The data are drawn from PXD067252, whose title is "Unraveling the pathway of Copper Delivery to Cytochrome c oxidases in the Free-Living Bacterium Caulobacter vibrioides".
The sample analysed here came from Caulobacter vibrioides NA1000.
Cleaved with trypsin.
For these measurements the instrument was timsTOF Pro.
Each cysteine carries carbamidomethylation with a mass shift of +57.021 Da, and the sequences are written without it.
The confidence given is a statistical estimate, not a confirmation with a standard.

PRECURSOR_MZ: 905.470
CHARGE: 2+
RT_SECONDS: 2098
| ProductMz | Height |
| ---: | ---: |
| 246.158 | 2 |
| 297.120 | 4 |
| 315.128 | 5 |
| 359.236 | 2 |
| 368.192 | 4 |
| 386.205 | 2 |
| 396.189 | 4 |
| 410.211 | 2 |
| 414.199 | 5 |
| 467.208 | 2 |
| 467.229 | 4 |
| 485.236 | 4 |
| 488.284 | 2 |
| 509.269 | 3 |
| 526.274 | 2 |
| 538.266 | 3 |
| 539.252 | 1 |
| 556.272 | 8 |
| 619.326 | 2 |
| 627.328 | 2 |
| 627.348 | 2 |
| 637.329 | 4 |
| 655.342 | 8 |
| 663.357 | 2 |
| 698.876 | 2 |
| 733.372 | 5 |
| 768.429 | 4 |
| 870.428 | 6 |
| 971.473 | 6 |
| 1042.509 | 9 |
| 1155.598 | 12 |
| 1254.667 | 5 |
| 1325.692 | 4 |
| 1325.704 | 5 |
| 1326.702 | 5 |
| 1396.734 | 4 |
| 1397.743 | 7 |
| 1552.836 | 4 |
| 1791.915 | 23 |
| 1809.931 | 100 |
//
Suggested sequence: EQGVAAVIATHNMELAR
Probability: 99%
Elemental formula: C76H128N24O25S | Theoretical neutral mass: 1808.9203 Da | Share of listed intensity explained: 82% | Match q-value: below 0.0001 | Precursor neutral mass: 1808.925 Da | Residues the ladder does not order: E1-Q2, A16-R17
Annotated peaks: 246.158 -> y(2); 297.120 -> b(3)-H2O; 315.128 -> b(3); 359.236 -> y(3); 386.205 -> a(4); 396.189 -> b(4)-H2O; 414.199 -> b(4); 467.229 -> b(5)-H2O; 485.236 -> b(5); 488.284 -> y(4); 538.266 -> b(6)-H2O; 539.252 -> b(6)-NH3; 556.272 -> b(6); 619.326 -> y(5); 627.348 -> a(7); 637.329 -> b(7)-H2O; 655.342 -> b(7); 663.357 -> y(12)++; 698.876 -> y(13)++; 733.372 -> y(6); 768.429 -> b(8); 870.428 -> y(7); 971.473 -> y(8); 1042.509 -> y(9); 1155.598 -> y(10); 1254.667 -> y(11); 1325.704 -> y(12); 1326.702 -> y(12) M+1; 1396.734 -> y(13); 1552.836 -> y(15); 1809.931 -> prec